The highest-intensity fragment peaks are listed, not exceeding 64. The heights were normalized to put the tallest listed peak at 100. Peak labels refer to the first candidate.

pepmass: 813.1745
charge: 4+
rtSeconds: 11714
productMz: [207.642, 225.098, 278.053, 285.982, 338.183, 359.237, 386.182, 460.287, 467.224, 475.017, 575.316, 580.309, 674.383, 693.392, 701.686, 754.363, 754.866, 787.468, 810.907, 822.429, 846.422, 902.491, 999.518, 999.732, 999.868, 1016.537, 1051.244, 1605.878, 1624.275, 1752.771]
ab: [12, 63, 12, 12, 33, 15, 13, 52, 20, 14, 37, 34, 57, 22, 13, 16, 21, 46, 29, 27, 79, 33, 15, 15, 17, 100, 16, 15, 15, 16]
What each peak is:
225.098: b(2)
338.183: b(3)
359.237: y(3)
460.287: y(4)
467.224: b(4)
575.316: y(5)
580.309: b(5)
674.383: y(6)
693.392: b(6)
754.363: b(13)^2
754.866: b(13)^2+i
787.468: y(7)
810.907: b(14)^2
822.429: b(7)
846.422: b(15)^2
902.491: y(8)
999.518: y(9)-NH3
1016.537: y(9)
ID: SHIELLEAAYNHELAITQSINDLVDTALR (confident, 99%)
Mods: none | Chemical formula: C142H229N39O48 | Calculated monoisotopic mass: 3248.6677 Da | Matched intensity: 81% | Bonds covered: 16 of 28 | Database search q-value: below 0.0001 | Protein: Ferritin (ftn, Q8KBP5) | Species: Chlorobaculum tepidum | Residues the ladder does not order: S1-H2, A8-E13, I16-I20, A27-R29

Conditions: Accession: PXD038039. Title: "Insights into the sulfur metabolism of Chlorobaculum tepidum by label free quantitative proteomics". The biological source of the sample is Chlorobaculum tepidum TLS. Sample details: material: whole cell lysate; time: 40 hours post incubation. The sample was digested using trypsin. Acquired with HCD fragmentation.